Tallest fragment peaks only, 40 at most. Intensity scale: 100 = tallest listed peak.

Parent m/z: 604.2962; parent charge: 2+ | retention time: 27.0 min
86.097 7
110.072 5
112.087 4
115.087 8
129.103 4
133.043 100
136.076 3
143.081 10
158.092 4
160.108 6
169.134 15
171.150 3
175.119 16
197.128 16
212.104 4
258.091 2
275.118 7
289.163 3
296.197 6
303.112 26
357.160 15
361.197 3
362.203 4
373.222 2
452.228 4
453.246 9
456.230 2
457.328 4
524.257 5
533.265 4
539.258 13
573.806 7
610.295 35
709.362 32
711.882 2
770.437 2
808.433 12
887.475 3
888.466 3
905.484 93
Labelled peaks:
- 175.12: y1 +R
- 289.16: y3 +GG
- 452.23: y4 +Y
- 539.26: y5 +S
- 610.30: y6 +A
- 709.36: y7 +V
- 808.43: y8 +V
- 905.48: y9 +P
- 453.25: y9^2
- 533.27: y10^2 +C[Carbamidomethyl]
- 143.08: b2 +AA
- 303.11: b3 +C[Carbamidomethyl]
- 158.09: y1-NH3
- 887.48: y9-H2O
- 888.47: y9-NH3
- 524.26: y10-H2O^2
- 115.09: a2
- 275.12: a3
- 169.13: PV-CO internal
- 197.13: PV internal
- 258.09: C[Carbamidomethyl]P internal
- 296.20: PVV internal
- 357.16: C[Carbamidomethyl]PV internal
- 456.23: C[Carbamidomethyl]PVV internal
- 112.09: Imm-R-NH3
- 133.04: Imm-C(cam)
- 136.08: Imm-Y
Match: AAC[Carbamidomethyl]PVVASYGGR
Confidence: 99%
PTMs: carbamidomethylation on C3
Chemical formula: C51H82N16O16S
Theoretical neutral mass: 1206.5815 Da
Error: -3.1 ppm
From protein: Carboxymethylenebutenolidase (Dienelactone hydrolase) (DLH) (FRAAL4887, Q0RG61)
Species: Frankia alni
Observed mass: 1206.578 Da
Residues whose order the peaks leave open: none

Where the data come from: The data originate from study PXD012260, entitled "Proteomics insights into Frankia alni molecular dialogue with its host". Sample from Frankia alni ACN14a. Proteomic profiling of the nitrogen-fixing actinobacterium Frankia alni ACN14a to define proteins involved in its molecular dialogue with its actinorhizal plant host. Digestion protease: trypsin. The peptides were measured on Q Exactive.